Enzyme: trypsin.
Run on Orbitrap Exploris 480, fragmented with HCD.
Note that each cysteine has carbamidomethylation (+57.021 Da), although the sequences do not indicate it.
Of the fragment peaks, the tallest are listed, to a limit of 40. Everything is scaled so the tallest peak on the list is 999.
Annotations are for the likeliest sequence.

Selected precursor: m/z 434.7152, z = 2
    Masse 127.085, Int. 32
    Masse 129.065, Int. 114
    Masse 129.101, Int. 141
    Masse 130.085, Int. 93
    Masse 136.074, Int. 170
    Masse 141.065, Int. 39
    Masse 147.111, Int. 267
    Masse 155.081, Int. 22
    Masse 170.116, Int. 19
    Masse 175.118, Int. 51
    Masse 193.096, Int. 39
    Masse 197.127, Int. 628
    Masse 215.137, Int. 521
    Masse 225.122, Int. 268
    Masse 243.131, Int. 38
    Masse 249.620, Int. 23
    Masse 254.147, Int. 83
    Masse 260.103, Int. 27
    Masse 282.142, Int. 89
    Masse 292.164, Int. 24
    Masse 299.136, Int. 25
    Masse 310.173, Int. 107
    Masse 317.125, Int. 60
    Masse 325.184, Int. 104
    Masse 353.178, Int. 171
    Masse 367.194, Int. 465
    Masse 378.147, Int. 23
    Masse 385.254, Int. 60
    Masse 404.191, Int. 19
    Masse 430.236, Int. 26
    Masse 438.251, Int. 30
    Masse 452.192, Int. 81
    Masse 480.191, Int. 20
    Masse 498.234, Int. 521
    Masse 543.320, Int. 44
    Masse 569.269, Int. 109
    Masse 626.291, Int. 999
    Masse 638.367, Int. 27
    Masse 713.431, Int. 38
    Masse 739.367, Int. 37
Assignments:
147.111	y1
310.173	y2
367.194	y3
498.234	y4
249.620	y4(2+)
569.269	y5
626.291	y6
739.367	y7
243.131	b2
129.101	y1-H2O
130.085	y1-NH3
292.164	y2-H2O
225.122	b2-H2O
282.142	b3-H2O
353.178	b4-H2O
215.137	a2
129.065	internal-GA
260.103	internal-GAM
317.125	internal-GAMG
136.074	Imm-Y
Top hit: ELGAMGYK, probability 0.99
Formula: C38H61N9O12S | Monoisotopic mass: 867.4160 Da | Precursor mass error: -0.2 ppm | Bonds covered: 7 of 7 | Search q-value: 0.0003 | Measured neutral mass: 867.416 Da